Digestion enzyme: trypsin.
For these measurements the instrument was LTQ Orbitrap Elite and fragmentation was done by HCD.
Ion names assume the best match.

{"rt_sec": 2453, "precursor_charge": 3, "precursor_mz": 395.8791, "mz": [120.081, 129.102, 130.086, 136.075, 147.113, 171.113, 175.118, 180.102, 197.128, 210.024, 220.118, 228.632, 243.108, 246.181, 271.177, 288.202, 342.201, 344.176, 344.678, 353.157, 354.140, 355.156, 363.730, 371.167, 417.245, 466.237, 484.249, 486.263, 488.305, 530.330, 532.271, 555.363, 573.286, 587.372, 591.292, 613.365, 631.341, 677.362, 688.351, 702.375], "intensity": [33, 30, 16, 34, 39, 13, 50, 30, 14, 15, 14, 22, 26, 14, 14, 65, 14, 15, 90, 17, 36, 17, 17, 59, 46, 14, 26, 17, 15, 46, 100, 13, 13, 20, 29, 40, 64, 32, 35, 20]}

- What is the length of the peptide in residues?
  The peptide is 10 residues long.

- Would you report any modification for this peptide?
  Negative.

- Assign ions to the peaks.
  532.271: y4; 288.202: y2; 631.341: y5; 371.167: b3; 175.118: y1; 417.245: y3; 354.140: b3-NH3; 484.249: b4; 243.108: b2; 702.375: y6; 353.157: b3-H2O; 271.177: y2-NH3; 466.237: b4-H2O; 171.113: internal-AV

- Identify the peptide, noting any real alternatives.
  QNQIAVDEIR, 0.99

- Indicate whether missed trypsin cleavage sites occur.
  The peptide contains none.

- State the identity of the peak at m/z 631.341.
  Ion: y5. m/z: 631.341. Corresponds to the last 5 residues (VDEIR), charge 1+.

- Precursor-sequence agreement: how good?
  Theoretical m/z 395.8789; mass error +0.4 ppm.

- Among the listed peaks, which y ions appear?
  y1, y2, y3, y4, y5 and y6.